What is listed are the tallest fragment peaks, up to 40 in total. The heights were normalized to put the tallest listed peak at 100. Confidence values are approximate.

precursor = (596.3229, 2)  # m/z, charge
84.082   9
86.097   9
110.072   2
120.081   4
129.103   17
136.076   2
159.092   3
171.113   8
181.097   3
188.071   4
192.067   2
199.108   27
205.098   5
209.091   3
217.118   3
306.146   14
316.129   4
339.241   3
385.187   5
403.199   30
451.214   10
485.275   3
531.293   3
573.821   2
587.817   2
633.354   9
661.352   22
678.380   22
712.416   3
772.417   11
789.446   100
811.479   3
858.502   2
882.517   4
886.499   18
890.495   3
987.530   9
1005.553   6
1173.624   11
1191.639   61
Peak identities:
mz,ion
84.082,imm(K-NH3)
86.097,imm(L/I)
136.076,imm(Y)
159.092,imm(W)
171.113,internal PT-CO
181.097,internal PT-H2O
199.108,internal PT
205.098,y1
306.146,y2
339.241,internal PLK
385.187,y3-H2O
403.199,y3
451.214,b3
485.275,b8-H2O++
531.293,y4
633.354,a5
661.352,b5
772.417,b6-NH3
789.446,b6
858.502,a7
886.499,b7
1191.639,prec
Putative peptide: RMYPLKPTW
Conf.: confident, 99%
Runners-up: -
Calculated mass: 1190.6270 Da; Share of listed intensity explained: 78%; Cleavages seen: 5 of 8; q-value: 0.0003; Organism: Homo sapiens

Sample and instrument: The sample analysed here came from Homo sapiens. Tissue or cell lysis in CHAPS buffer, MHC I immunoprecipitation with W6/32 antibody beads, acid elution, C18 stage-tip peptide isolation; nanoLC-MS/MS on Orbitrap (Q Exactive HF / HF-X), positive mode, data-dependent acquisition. Conditions of this sample: extract: MHC class I immunoprecipitated peptides. The samples were not digested with a protease.